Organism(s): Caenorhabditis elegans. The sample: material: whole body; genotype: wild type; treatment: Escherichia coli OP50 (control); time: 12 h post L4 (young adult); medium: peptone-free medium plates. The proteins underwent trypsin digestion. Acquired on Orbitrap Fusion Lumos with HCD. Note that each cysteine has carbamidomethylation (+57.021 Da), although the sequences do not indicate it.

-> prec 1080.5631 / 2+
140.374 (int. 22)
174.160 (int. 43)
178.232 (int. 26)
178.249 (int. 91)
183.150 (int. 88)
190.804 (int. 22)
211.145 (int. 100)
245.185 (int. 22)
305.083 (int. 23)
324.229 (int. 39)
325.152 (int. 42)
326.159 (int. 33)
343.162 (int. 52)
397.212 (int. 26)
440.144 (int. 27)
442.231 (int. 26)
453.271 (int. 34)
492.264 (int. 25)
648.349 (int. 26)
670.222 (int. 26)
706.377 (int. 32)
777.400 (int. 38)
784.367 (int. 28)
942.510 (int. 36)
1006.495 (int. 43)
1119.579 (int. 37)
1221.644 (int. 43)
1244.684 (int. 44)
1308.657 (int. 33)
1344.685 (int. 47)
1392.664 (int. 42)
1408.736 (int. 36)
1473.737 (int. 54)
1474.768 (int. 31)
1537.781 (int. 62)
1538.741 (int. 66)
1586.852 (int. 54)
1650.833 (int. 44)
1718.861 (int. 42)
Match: EGIPIIETSTLTQEGVM(ox)GLR, probability 0.90
Formula: C92H158N24O33S; Precursor mass error: -1.3 ppm; Intensity explained: 31%; Cleavages seen: 9 of 19; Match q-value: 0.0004; Source protein: Nucleolar GTP-binding protein 1 (nog-1, O44411); Organism: Caenorhabditis elegans; Residues whose order the peaks leave open: E1-P4, T8-T10, T12-Q13, G15-V16, M17-R20
Annotation: int IPI at 324.229; b4 at 397.212; int PIIE at 453.271; y4 at 492.264; y6 at 648.349; y7 at 777.400; y9-CH4SO at 942.510; y9 at 1006.495; y10 at 1119.579; y13 at 1408.736; y14 at 1537.781; y15-CH4SO at 1586.852; y15 at 1650.833